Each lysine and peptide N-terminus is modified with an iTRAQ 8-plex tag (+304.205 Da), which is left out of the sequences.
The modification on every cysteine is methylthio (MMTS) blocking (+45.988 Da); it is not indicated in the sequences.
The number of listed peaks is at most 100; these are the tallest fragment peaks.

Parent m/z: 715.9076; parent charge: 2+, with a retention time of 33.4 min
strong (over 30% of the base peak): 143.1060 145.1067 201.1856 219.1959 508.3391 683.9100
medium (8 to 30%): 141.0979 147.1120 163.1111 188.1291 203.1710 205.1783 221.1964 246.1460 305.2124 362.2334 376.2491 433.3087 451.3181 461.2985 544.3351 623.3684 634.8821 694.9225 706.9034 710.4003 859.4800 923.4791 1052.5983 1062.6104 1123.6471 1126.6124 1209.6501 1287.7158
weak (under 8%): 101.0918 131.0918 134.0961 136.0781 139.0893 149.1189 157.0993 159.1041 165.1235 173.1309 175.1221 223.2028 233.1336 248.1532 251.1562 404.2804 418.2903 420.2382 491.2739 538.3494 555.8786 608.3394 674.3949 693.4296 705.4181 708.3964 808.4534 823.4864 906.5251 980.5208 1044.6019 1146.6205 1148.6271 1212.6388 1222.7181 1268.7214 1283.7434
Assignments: 451.32 [y1]; 508.34 [y2]; 623.37 [y3]; 710.40 [y4]; 823.49 [y5]; 362.23 [b1]; 461.30 [b2]; 608.34 [b3]; 808.45 [b5]; 923.48 [b6]; 906.53 [y6-CH4SO]; 859.48 [b6-CH4SO]; 433.31 [a2]; 683.91 [precursor-CH4SO(2+)]; 706.90 [precursor-H2O(2+)]; 305.21 [cleaved tag]
Top candidate: GVM[+15.9949]LSDGK, probability 0.99
Molecular formula: C47[13C]14H107N15[15N]2O19S
Precursor mass error: -3.8 ppm
Intensity explained: 33%
Backbone bonds with an ion: 7 of 7
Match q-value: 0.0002
Precursor neutral mass: 1429.801 Da
Residues the ladder does not order: none

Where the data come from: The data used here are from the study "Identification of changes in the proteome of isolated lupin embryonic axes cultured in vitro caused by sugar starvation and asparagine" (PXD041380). Species listed for the study: Lupinus albus and Lupinus mutabilis. Recorded for this sample: material: embryonic axes; time: 96 h in vitro culture; medium: Heller medium. Digestion of the proteins employed trypsin. Instrument | Q Exactive.